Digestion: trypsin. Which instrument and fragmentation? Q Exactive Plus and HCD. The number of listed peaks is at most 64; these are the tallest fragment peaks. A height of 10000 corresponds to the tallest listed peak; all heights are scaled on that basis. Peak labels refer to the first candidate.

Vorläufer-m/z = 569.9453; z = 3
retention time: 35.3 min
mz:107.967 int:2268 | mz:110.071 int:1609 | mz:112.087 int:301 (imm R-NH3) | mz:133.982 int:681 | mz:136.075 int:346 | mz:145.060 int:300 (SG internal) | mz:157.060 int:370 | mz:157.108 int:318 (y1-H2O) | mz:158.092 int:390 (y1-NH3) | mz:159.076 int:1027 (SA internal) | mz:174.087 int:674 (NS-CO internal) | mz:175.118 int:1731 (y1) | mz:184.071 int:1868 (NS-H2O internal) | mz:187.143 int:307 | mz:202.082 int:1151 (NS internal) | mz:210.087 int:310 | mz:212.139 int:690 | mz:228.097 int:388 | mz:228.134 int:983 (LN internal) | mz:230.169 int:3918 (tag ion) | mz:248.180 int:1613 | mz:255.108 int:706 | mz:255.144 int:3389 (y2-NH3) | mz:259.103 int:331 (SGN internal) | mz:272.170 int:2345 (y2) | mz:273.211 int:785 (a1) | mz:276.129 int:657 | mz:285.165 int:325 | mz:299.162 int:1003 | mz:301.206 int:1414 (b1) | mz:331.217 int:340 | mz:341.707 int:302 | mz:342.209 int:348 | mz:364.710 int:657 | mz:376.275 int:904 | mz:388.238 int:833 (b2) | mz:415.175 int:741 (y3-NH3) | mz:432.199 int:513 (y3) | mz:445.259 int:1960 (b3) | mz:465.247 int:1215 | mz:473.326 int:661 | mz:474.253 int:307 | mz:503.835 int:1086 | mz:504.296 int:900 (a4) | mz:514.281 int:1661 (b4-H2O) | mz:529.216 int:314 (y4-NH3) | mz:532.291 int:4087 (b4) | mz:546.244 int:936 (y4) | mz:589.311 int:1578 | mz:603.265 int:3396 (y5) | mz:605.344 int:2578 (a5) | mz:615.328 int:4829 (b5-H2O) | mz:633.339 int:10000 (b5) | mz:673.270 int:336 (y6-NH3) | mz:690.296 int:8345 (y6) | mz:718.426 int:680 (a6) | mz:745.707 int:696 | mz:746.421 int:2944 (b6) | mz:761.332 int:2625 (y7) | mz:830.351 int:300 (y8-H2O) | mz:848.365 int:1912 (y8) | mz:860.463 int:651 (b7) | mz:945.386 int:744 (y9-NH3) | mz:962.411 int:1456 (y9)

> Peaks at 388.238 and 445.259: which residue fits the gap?
Gap: 57.021 | Match: glycine (G) | Residue mass: 57.021

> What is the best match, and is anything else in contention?
[TMT6plex]-ASGSTLNSASGNC[Carbamidomethyl]PR (0.99)

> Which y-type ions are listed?
y1, y2, y3, y4, y5, y6, y7, y8 and y9.

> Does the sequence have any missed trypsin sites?
No, none.

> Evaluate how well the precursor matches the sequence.
Referenced to the computed m/z of 569.9476, the error is -4.0 ppm.

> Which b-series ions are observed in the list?
b1, b2, b3, b4, b5, b6 and b7.